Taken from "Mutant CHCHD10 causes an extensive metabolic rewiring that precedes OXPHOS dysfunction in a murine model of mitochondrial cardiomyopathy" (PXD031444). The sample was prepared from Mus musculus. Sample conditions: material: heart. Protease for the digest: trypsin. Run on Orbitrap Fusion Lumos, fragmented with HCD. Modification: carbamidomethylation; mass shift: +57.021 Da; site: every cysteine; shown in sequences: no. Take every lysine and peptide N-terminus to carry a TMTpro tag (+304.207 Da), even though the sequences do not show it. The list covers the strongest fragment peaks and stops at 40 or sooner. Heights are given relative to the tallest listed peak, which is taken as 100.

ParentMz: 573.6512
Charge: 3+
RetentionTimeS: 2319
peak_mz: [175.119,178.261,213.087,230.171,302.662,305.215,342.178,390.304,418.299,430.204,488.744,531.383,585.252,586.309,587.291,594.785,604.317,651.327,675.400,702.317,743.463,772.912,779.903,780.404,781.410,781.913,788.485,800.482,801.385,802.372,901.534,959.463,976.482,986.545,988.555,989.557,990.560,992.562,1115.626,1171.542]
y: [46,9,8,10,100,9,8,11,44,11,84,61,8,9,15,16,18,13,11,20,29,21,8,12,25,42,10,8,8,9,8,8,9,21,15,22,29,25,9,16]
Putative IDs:
  ILPDGTVDGTRDR | almost certain
Modified residues: only the fixed ones
Calculated monoisotopic mass: 1717.9284 Da
Precursor mass error: +2.0 ppm
Backbone bonds with an ion: 7 of 12
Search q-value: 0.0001
Source protein: Fibroblast growth factor 1 (Fgf1, P61148)
Location: 40-52
Protein's organism: Mus musculus
Precursor neutral mass: 1717.932 Da
Ions assigned: 175.119 -> y1; 604.317 -> y5; 302.662 -> y5^2; 976.482 -> y9; 488.744 -> y9^2; 594.785 -> y11^2; 651.327 -> y12^2; 418.299 -> b1; 531.383 -> b2; 743.463 -> b4; 800.482 -> b5; 901.534 -> b6; 1115.626 -> b8; 772.912 -> b12^2; 586.309 -> y5-H2O; 587.291 -> y5-NH3; 702.317 -> y6-NH3; 801.385 -> y7-NH3; 959.463 -> y9-NH3; 1171.542 -> y11-NH3; 390.304 -> a1; 213.087 -> PD internal; 430.204 -> DGTR internal; 585.252 -> PDGTVD internal; 305.215 -> intact tag